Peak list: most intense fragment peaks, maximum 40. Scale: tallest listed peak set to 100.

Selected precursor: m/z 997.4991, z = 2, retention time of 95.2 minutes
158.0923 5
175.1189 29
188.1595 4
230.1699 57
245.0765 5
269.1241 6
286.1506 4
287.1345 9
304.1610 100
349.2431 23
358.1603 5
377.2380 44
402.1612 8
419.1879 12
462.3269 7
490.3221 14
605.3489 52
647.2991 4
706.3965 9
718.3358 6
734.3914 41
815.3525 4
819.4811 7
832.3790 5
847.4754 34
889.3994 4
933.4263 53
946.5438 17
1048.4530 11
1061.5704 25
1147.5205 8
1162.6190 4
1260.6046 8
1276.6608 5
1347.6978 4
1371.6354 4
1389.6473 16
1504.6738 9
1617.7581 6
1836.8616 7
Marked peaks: 175.1189 (y1); 304.1610 (y2); 419.1879 (y3); 647.2991 (y5); 718.3358 (y6); 832.3790 (y7); 933.4263 (y8); 1048.4530 (y9); 1147.5205 (y10); 1260.6046 (y11); 1389.6473 (y12); 1504.6738 (y13); 1617.7581 (y14); 377.2380 (b1); 490.3221 (b2); 605.3489 (b3); 734.3914 (b4); 847.4754 (b5); 946.5438 (b6); 1061.5704 (b7); 1162.6190 (b8); 1276.6608 (b9); 1347.6978 (b10); 158.0923 (y1-NH3); 286.1506 (y2-H2O); 287.1345 (y2-NH3); 402.1612 (y3-NH3); 815.3525 (y7-NH3); 1371.6354 (y12-H2O); 349.2431 (a1); 462.3269 (a2); 706.3965 (a4); 819.4811 (a5); 245.0765 (internal DE); 358.1603 (internal IDE); 230.1699 (whole tag)
Assignment: [TMT6plex]-FIDELVDTNAVEDER (99%)
Mods: a TMT 6/10/11-plex tag on the N-terminus
Calculated mass: 1992.9843 Da
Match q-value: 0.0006
Protein match: Myomesin and myosin binding protein (MnM, Q9VZT8)
Organism: Drosophila melanogaster

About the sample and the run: The sample was taken from Drosophila melanogaster. Sample details: run type: fraction series; strain: w1118; material: thorax (skeletal muscle), male; mixed conditions: age 1 week and 8 weeks; fraction: 7. Proteins were cut into peptides with trypsin. Spectra were recorded on Orbitrap Fusion using HCD fragmentation.